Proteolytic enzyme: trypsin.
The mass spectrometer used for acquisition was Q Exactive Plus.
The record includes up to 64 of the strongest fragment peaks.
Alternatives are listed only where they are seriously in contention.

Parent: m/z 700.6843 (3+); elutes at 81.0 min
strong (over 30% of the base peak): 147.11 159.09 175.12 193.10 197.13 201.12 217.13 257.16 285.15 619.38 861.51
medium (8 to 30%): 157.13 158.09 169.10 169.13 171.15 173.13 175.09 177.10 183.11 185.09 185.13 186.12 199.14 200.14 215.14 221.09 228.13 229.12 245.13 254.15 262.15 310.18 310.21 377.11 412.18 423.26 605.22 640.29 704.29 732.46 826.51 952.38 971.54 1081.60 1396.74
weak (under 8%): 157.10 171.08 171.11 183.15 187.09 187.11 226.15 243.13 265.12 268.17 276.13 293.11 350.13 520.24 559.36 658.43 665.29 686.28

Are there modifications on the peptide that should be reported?
Yes, as follows: oxidation on M6.

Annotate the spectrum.
147.11 [y1 +K], 310.18 [y2 +Y], 423.26 [y3 +L], 619.38 [y5 +PV], 732.46 [y6 +L], 861.51 [y7 +E], 1081.60 [y9 +GY], 1396.74 [y12 +PFA], 229.12 [b2 +DL], 605.22 [b6], 704.29 [b7 +V], 640.29 [b7-CH4SO], 686.28 [b7-H2O], 201.12 [a2], 228.13 [int(LGG)], 276.13 [int(FAG)], 310.21 [int(LPV)], 350.13 [int(GYE)], 377.11 [int(GGDM[Oxidation])], 665.29 [int(PFAGYE)]

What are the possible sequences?
DLGGDM[Oxidation]VPFAGYELPVLYK
Match confidence: 0.99